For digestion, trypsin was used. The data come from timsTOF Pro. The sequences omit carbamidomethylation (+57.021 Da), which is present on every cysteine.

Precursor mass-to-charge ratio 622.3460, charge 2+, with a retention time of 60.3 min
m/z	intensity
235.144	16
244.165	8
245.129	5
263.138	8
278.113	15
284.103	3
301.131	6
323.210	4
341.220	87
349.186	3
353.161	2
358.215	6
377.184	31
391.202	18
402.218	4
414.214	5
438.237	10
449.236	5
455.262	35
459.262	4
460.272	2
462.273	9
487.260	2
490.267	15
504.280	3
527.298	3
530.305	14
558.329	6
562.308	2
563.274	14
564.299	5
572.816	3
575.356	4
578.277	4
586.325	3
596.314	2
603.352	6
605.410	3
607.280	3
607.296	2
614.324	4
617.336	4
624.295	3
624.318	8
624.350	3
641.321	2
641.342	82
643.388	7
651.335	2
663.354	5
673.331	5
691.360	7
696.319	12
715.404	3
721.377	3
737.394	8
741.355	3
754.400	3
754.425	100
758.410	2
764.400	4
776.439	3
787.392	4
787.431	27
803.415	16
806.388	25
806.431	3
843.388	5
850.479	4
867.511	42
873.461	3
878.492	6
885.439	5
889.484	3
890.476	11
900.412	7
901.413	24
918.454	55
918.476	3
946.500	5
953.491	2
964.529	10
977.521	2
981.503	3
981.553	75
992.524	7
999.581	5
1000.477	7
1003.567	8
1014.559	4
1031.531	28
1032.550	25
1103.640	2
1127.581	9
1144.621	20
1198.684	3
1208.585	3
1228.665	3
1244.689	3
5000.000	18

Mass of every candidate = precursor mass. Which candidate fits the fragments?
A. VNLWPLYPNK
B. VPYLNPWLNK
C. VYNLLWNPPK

Choose C, VYNLLWNPPK. Ion matches (b and y): 3 for A, 2 for B and 13 for C.

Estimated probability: 99%
Ion assignments: a2 at 235.144, y2 at 244.165, b2-18 at 245.129, b2 at 263.138, int(YN) at 278.113, int(WN) at 301.131, y3-18 at 323.210, y3 at 341.220, a3 at 349.186, b3 at 377.184, int(YNL) at 391.202, int(LWN) at 414.214, y4-17 at 438.237, y4 at 455.262, a4 at 462.273, b4 at 490.267, int(YNLL) at 504.280, int(NLLW) at 527.298, y9-17(2+) at 564.299, y9(2+) at 572.816, a5 at 575.356, b5-17 at 586.325, b5 at 603.352, y5-17 at 624.318, y5 at 641.342, y6-17 at 737.394, y6 at 754.425, y7-17 at 850.479, y7 at 867.511, y8-17 at 964.529, y8 at 981.553, y9-17 at 1127.581, y9 at 1144.621